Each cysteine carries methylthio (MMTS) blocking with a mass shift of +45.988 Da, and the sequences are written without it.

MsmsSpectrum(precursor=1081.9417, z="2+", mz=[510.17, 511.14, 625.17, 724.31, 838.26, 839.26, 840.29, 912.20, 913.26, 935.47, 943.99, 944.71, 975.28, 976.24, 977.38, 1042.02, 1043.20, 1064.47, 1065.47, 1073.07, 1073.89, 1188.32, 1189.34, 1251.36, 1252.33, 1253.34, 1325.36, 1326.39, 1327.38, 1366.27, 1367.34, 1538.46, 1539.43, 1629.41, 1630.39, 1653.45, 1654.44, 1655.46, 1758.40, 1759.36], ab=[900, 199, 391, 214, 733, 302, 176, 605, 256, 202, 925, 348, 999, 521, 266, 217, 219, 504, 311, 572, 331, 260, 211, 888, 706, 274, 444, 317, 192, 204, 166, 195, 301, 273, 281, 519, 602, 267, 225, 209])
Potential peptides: {"YLKENCDYLHNVDCGER": "99%"}
Molecular formula: C89H135N25O30S4
Precursor error: -0.0 ppm
Bonds covered: 10 of 16
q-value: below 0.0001
Taxon: Bemisia tabaci
Stretches of unproven order: Y1-L2, N5-C6, Y8-L9, C14-R17
Identified fragments: y(8) (975.28), y(15) 2+ (943.99), y(4) (510.17), y(10) (1251.36), y(7) (838.26), y(10) 13C (1252.33), b(7) (912.20), b(13) 13C (1654.44), precursor-H2O 2+ (1073.07), y(8) 13C (976.24), b(13) (1653.45), b(10) (1325.36), y(5) (625.17), b(10) 13C (1326.39), y(7) 13C (839.26), y(13) 13C (1630.39), y(13) (1629.41), b(9) (1188.32), b(7) 13C (913.26), y(14) (1758.40), y(6) (724.31), b(9) 13C (1189.34), y(14) 13C (1759.36), y(11) (1366.27), y(4) 13C (511.14), b(12) (1538.46), y(11) 13C (1367.34)

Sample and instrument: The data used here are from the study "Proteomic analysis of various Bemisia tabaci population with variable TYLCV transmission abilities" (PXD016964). The sample comes from Bemisia tabaci. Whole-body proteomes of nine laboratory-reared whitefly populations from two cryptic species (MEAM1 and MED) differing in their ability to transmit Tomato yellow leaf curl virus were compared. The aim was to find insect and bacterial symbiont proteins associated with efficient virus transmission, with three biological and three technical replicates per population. Sample conditions: material: whole adult insects; medium: cotton seedlings. Proteins were subjected to digestion with trypsin. Source instrument: LTQ Orbitrap Velos. Fragment tolerance: 0.5 m/z.